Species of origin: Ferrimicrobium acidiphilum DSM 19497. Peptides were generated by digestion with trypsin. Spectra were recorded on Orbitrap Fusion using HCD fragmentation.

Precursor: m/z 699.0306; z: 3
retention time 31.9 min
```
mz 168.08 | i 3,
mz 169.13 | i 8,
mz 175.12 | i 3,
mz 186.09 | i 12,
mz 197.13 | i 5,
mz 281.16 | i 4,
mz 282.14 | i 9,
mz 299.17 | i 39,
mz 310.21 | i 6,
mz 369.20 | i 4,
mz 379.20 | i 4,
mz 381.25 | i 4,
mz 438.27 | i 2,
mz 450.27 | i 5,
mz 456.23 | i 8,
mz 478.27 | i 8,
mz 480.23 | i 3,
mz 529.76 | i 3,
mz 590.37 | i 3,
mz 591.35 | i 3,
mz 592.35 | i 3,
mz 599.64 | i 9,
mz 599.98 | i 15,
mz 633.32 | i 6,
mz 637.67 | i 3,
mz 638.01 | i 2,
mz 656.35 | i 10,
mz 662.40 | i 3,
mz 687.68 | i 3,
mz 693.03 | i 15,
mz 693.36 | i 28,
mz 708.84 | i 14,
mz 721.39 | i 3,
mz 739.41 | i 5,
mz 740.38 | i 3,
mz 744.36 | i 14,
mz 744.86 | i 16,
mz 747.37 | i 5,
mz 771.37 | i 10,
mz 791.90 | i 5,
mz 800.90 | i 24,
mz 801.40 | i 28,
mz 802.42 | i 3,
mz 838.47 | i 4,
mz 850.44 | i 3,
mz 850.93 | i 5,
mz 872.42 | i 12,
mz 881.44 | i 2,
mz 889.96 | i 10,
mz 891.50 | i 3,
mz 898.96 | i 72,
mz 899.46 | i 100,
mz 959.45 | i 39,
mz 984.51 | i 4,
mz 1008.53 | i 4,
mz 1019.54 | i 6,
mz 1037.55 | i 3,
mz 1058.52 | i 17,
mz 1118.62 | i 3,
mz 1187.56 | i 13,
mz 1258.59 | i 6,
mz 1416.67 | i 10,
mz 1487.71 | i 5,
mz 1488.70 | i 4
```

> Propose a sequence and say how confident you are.
* QGLPVLAGTAEVSTDSLSGHR [high, 99%]

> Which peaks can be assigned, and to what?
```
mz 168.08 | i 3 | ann b2-H2O+,
mz 169.13 | i 8 | ann int(PV-CO),
mz 175.12 | i 3 | ann y1+,
mz 186.09 | i 12 | ann b2+,
mz 197.13 | i 5 | ann int(PV),
mz 281.16 | i 4 | ann b3-H2O+,
mz 282.14 | i 9 | ann b3-NH3+,
mz 299.17 | i 39 | ann b3+,
mz 310.21 | i 6 | ann int(LPV),
mz 369.20 | i 4 | ann y3+,
mz 379.20 | i 4 | ann b4-NH3+,
mz 381.25 | i 4 | ann int(PVLA),
mz 438.27 | i 2 | ann int(PVLAG),
mz 450.27 | i 5 | ann ?,
mz 456.23 | i 8 | ann y4+,
mz 478.27 | i 8 | ann b5-NH3+,
mz 480.23 | i 3 | ann y9++,
mz 529.76 | i 3 | ann y10++,
mz 590.37 | i 3 | ann b6-H2O+,
mz 591.35 | i 3 | ann b6-NH3+,
mz 592.35 | i 3 | ann ?,
mz 599.64 | i 9 | ann y18+++,
mz 599.98 | i 15 | ann y18+++ iso1,
mz 633.32 | i 6 | ann ?,
mz 637.67 | i 3 | ann ?,
mz 638.01 | i 2 | ann ?,
mz 656.35 | i 10 | ann y6+,
mz 662.40 | i 3 | ann ?,
mz 687.68 | i 3 | ann ?,
mz 693.03 | i 15 | ann prec-H2O+++,
mz 693.36 | i 28 | ann prec-H2O+++ iso1,
mz 708.84 | i 14 | ann y14++,
mz 721.39 | i 3 | ann ?,
mz 739.41 | i 5 | ann ?,
mz 740.38 | i 3 | ann ?,
mz 744.36 | i 14 | ann y15++,
mz 744.86 | i 16 | ann y15++ iso1,
mz 747.37 | i 5 | ann ?,
mz 771.37 | i 10 | ann y7+,
mz 791.90 | i 5 | ann y16-H2O++,
mz 800.90 | i 24 | ann y16++,
mz 801.40 | i 28 | ann y16++ iso1,
mz 802.42 | i 3 | ann ?,
mz 838.47 | i 4 | ann ?,
mz 850.44 | i 3 | ann y17++,
mz 850.93 | i 5 | ann y17++ iso1,
mz 872.42 | i 12 | ann y8+,
mz 881.44 | i 2 | ann ?,
mz 889.96 | i 10 | ann y18-H2O++,
mz 891.50 | i 3 | ann b10-NH3+,
mz 898.96 | i 72 | ann y18++,
mz 899.46 | i 100 | ann y18++ iso1,
mz 959.45 | i 39 | ann y9+,
mz 984.51 | i 4 | ann ?,
mz 1008.53 | i 4 | ann ?,
mz 1019.54 | i 6 | ann b11-H2O+,
mz 1037.55 | i 3 | ann ?,
mz 1058.52 | i 17 | ann y10+,
mz 1118.62 | i 3 | ann b12-H2O+,
mz 1187.56 | i 13 | ann y11+,
mz 1258.59 | i 6 | ann y12+,
mz 1416.67 | i 10 | ann y14+,
mz 1487.71 | i 5 | ann y15+,
mz 1488.70 | i 4 | ann ?
```